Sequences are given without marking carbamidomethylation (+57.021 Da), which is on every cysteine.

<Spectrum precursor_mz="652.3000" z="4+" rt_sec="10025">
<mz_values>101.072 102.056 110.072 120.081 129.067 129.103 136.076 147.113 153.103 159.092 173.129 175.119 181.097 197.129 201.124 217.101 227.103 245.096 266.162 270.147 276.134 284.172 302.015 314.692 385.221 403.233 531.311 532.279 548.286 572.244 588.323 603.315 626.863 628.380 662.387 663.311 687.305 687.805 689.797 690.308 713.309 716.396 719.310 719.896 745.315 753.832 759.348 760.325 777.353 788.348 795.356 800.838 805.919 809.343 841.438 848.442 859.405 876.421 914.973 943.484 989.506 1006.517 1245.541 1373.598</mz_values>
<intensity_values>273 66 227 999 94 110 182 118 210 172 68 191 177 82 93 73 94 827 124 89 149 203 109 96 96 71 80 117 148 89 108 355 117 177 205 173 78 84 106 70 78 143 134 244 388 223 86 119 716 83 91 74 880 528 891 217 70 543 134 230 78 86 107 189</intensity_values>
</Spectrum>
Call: PM[Oxidation]PETFWFHDGQQIVNDYTHK [75%] / P[Oxidation]MPETFWFHDGQQIVNDYTHK [25%]
Protein match: Titin (TTN, Q8WZ42); Location: 1484-1504; Species: Homo sapiens; Observed mass: 2605.171 Da
Peak assignments, assuming the first:
147.113  y1 +K
284.172  y2 +H
385.221  y3 +T
548.286  y4 +Y
663.311  y5 +D
777.353  y6 +N
876.421  y7 +V
989.506  y8 +I
245.096  b2 +PM[Oxidation]
572.244  b5 +PET
719.310  b6 +F
745.315  b12++
809.343  b13++ +Q
129.103  y1-H2O
266.162  y2-H2O
759.348  y6-H2O
760.325  y6-NH3
859.405  y7-NH3
181.097  b2-CH4SO
800.838  b13-NH3++
217.101  a2
227.103  PE internal
101.072  imm(Q)
102.056  imm(E)
110.072  imm(H)
120.081  imm(F)
136.076  imm(Y)
159.092  imm(W)

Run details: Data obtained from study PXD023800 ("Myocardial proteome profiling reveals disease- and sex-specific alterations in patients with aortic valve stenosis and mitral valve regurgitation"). The sample derives from Homo sapiens. Left ventricular myocardial biopsies from patients with aortic valve stenosis, mitral valve regurgitation and healthy donor hearts were profiled by label-free proteomics to find disease- and sex-specific protein changes. Individual samples were measured on an Orbitrap Fusion, and a pooled reference peptide mix from all groups was measured on a Q Exactive HF-X. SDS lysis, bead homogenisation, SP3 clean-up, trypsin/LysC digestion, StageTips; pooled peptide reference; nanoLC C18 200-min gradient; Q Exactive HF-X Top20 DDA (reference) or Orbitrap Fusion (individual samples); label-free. Conditions of this sample: run type: pooled QC; method: Q Exactive HF-X, label-free data-dependent acquisition, unfractionated. For digestion, trypsin was used. Fragmentation mode: HCD.